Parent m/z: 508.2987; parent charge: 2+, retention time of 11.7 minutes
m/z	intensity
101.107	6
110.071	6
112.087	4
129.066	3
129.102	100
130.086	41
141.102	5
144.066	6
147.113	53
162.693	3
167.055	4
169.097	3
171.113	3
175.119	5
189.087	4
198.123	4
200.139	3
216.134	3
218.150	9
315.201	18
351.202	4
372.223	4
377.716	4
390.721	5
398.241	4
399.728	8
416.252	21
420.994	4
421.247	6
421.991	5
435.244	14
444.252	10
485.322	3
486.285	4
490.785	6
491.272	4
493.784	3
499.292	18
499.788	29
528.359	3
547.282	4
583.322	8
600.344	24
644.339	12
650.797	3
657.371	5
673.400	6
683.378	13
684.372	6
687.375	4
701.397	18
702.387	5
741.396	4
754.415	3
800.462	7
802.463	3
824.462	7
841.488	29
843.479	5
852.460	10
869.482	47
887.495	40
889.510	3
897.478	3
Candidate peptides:
1. KSIRDTPAK 0.99
PTMs: none | Formula: C43H78N14O14 | Theoretical neutral mass: 1014.5822 Da | Error: +0.6 ppm | Share of listed intensity explained: 82% | Bonds covered: 8 of 8 | From protein: Nucleophosmin (NPM1, P06748) | Location: 194-202 | Observed mass: 1014.583 Da
Identified fragments: 101.107 (a1+) | 112.087 (imm(R-NH3)) | 129.102 (y1-H2O+) | 130.086 (y1-NH3+) | 141.102 (internal PA-CO) | 147.113 (y1+) | 169.097 (internal PA) | 198.123 (b2-H2O+) | 200.139 (y2-H2O+) | 216.134 (b2+) | 218.150 (y2+) | 315.201 (y3+) | 351.202 (b6++) | 390.721 (b7-H2O++) | 398.241 (y4-H2O+) | 399.728 (b7++) | 416.252 (y4+) | 435.244 (b8++) | 444.252 (y8++) | 485.322 (b4+) | 499.292 (parent-H2O++) | 499.788 (parent-NH3++) | 583.322 (b5-NH3+) | 600.344 (b5+) | 673.400 (a6+) | 683.378 (b6-H2O+) | 684.372 (b6-NH3+) | 687.375 (y6+) | 701.397 (b6+) | 800.462 (y7+) | 841.488 (a8+) | 852.460 (b8-NH3+) | 869.482 (b8+) | 887.495 (y8+)

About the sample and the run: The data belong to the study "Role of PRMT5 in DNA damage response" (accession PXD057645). The sample was obtained from Homo sapiens. Digest: trypsin. Instrument = Orbitrap Exploris 240; fragmentation = HCD.